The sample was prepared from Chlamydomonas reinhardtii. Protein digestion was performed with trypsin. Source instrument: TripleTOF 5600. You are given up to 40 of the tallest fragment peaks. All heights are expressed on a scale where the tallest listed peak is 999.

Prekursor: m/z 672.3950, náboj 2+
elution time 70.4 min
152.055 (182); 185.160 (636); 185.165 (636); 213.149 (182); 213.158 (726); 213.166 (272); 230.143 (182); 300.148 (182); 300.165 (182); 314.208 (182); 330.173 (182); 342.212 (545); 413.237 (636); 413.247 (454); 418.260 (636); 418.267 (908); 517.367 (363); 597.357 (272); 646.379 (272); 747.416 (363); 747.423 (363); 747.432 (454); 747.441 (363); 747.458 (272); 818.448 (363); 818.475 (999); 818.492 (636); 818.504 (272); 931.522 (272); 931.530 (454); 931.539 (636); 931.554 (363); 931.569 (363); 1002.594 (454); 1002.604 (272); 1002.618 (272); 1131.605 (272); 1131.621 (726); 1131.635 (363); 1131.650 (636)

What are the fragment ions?
418.267 y4
646.379 y6 +EV
747.423 y7 +T
818.475 y8 +A
931.539 y9 +I
1002.594 y10 +A
1131.621 y11 +E
213.158 b2 +LV
413.237 b4 +EA
597.357 b6 +IA
185.165 a2
314.208 a3

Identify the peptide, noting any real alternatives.
LVEAIATEVGLTK (0.99)